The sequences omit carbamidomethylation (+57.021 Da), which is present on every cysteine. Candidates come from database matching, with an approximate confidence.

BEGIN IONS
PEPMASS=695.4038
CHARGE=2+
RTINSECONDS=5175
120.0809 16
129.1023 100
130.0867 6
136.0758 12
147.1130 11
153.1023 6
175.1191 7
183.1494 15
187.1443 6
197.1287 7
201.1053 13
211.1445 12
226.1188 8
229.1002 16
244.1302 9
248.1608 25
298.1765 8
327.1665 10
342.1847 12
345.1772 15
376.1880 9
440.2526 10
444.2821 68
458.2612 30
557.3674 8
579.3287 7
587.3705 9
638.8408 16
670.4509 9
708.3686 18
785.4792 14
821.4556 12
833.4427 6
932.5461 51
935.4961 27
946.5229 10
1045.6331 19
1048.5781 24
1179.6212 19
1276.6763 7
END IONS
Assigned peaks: 147.1130 (y1+), 248.1608 (y2+), 444.2821 (y4+), 557.3674 (y5+), 670.4509 (y6+), 785.4792 (y7+), 932.5461 (y8+), 1045.6331 (y9+), 587.3705 (y10++), 345.1772 (b3+), 458.2612 (b4+), 833.4427 (b7+), 946.5229 (b8+), 129.1023 (y1-H2O+), 130.0867 (y1-NH3+), 327.1665 (b3-H2O+), 440.2526 (b4-H2O+), 183.1494 (internal LP-CO), 197.1287 (internal PV), 211.1445 (internal LP), 244.1302 (internal DK), 298.1765 (internal PVT), 376.1880 (internal IFD), 120.0809 (immonium F)
Top candidate: TDKIFDLLPVTK
Match confidence: 99%
Chemical formula: C65H108N14O19
Theoretical neutral mass: 1388.7915 Da
Mass error: +1.1 ppm
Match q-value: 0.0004
Taxon: Dicentrarchus labrax
Measured neutral mass: 1388.793 Da
Cleavage: one end was not made by the enzyme

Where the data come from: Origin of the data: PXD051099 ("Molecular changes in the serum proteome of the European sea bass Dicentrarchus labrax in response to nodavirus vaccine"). The sample comes from Dicentrarchus labrax. Sample conditions: material: blood serum. Cleavage enzyme: trypsin. Instrument: Orbitrap Exploris 480.